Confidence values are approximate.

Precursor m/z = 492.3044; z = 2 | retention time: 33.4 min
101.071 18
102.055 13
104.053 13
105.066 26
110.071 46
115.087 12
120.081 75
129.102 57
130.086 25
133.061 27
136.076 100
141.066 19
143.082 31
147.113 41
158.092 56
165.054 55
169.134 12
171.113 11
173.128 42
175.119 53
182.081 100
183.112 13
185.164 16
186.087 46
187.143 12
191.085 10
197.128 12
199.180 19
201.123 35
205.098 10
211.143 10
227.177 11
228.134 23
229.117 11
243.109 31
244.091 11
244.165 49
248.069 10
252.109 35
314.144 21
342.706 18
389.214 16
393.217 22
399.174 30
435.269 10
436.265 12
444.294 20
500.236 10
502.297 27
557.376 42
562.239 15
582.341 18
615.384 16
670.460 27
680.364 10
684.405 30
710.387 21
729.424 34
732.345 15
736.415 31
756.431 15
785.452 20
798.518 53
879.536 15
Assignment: NAGAILVLGR
Probability: 50%
Lower-ranked matches: NAGAILVIGR, probability 50%
Interpreted peaks (top candidate): 175.119 (y1) | 444.294 (y4) | 557.376 (y5) | 670.460 (y6) | 798.518 (y8) | 186.087 (b2) | 243.109 (b3) | 314.144 (b4) | 158.092 (a2)

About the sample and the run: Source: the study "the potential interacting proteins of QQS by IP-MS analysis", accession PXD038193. The biological material was derived from Arabidopsis thaliana. Sample conditions: material: anthers; time: flower stage 12-15; genotype: QQS overexpression (35S:QQS-Flag); extract: anti-FLAG immunoprecipitation. For digestion, trypsin was used. Spectra from LTQ, fragmentation method HCD.